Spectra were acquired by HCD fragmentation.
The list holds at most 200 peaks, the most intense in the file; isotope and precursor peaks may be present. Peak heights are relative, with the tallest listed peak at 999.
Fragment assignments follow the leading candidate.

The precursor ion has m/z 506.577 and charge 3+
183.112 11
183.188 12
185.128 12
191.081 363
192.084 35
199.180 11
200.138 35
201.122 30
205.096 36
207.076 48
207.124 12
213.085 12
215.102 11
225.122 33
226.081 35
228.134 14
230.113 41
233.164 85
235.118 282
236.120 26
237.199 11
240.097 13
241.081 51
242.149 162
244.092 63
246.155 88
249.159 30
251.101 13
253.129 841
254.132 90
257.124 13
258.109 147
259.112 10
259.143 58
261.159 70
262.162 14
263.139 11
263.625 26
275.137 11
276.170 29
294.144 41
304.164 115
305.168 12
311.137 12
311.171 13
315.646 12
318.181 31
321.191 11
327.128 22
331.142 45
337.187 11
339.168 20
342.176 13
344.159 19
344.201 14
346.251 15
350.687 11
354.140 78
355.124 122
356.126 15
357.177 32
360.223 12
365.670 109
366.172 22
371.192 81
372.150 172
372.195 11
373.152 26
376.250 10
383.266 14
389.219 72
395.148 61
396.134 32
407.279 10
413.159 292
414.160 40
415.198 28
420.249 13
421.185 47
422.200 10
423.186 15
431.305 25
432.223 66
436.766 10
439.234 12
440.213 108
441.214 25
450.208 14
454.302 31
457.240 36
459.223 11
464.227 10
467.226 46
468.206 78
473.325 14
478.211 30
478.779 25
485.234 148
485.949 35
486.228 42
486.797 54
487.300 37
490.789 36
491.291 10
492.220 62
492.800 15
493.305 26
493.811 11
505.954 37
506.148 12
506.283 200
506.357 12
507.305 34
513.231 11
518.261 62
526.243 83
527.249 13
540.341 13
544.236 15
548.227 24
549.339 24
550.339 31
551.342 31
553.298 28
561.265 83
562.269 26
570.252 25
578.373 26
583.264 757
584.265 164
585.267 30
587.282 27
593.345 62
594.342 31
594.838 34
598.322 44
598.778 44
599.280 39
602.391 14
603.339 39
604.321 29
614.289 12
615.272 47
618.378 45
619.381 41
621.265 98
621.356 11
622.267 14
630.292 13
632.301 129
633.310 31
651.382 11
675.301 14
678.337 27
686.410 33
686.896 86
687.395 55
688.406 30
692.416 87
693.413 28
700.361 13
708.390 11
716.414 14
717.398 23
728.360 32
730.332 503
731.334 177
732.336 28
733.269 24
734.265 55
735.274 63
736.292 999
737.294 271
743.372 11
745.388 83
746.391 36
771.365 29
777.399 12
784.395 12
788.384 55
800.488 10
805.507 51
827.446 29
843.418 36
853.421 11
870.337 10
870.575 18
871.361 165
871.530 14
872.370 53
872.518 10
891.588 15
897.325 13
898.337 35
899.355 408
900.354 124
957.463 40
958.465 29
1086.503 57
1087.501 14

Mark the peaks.
m/z 191.081: b(1)
m/z 192.084: b(1) M+1
m/z 235.118: y(2)-H2O
m/z 236.120: y(2)-H2O M+1
m/z 253.129: y(2)
m/z 254.132: y(2) M+1
m/z 263.625: y(4)^2+
m/z 276.170: a(2)
m/z 304.164: b(2)
m/z 305.168: b(2) M+1
m/z 318.181: internal IFG
m/z 331.142: internal GIC[+57.0215]
m/z 339.168: internal ENI-H2O
m/z 354.140: internal QEN-H2O
m/z 357.177: internal ENI
m/z 365.670: y(6)^2+
m/z 366.172: y(6)^2+ M+1
m/z 371.192: internal IQE
m/z 372.150: internal QEN
m/z 372.195: internal IQE M+1
m/z 373.152: internal QEN M+1
m/z 395.148: y(3)-H2O
m/z 413.159: y(3)
m/z 414.160: y(3) M+1
m/z 415.198: b(3)-NH3
m/z 432.223: b(3)
m/z 478.211: internal FGIC[+57.0215]
m/z 485.234: internal IQEN
m/z 526.243: y(4)
m/z 527.249: y(4) M+1
m/z 544.236: b(4)-NH3
m/z 561.265: b(4)
m/z 562.269: b(4) M+1
m/z 583.264: y(5)
m/z 584.265: y(5) M+1
m/z 585.267: y(5) M+2
m/z 598.778: y(10)-H2O^2+
m/z 599.280: y(10)-H2O^2+ M+1
m/z 730.332: y(6)
m/z 731.334: y(6) M+1
m/z 732.336: y(6) M+2
m/z 771.365: b(6)-NH3
m/z 843.418: y(7)
m/z 957.463: y(8)
m/z 958.465: y(8) M+1
m/z 1086.503: y(9)
m/z 1087.501: y(9) M+1

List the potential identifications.
[+43.0058]-FIQENIFGIC[+57.0215]PH - high, 99%